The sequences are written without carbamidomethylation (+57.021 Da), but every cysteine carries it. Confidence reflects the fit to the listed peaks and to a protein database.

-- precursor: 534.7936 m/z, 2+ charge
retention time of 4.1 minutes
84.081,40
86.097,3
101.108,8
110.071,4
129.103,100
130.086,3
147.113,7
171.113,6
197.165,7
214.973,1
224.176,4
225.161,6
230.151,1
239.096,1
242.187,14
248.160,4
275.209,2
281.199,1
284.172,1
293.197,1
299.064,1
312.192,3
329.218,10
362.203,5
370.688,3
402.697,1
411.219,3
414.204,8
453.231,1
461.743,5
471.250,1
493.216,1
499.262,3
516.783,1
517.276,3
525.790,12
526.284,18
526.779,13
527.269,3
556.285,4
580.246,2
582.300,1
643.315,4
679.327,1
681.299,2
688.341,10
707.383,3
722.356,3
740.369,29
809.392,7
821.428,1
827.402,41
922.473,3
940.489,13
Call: KLSPSGHNTK (99%)
Modifications: none; Molecular formula: C45H77N15O15; Error: +0.3 ppm; Matched intensity: 86%; Bond coverage: 9 of 9; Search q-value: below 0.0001; Observed mass: 1067.573 Da
Peak assignments: 84.08 immonium K-NH3, 86.10 immonium L/I, 101.11 a1, 110.07 immonium H, 129.10 y1-H2O, 130.09 y1-NH3, 147.11 y1, 224.18 b2-H2O, 225.16 b2-NH3, 230.15 y2-H2O, 242.19 b2, 248.16 y2, 312.19 b3-NH3, 329.22 b3, 362.20 y3, 370.69 y7 2+, 411.22 b8 2+, 414.20 y8 2+, 453.23 b9-NH3 2+, 461.74 b9 2+, 493.22 int(PSGHN), 499.26 y4, 525.79 precursor-H2O 2+, 526.28 precursor-NH3 2+, 556.29 y5, 643.32 y6, 707.38 b7, 722.36 y7-H2O, 740.37 y7, 809.39 y8-H2O, 821.43 b8, 827.40 y8, 922.47 b9, 940.49 y9

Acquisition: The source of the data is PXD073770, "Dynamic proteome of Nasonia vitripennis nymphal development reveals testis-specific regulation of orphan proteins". The biological material was derived from Nasonia vitripennis. The sample was digested using trypsin. For these measurements the instrument was Q Exactive HF.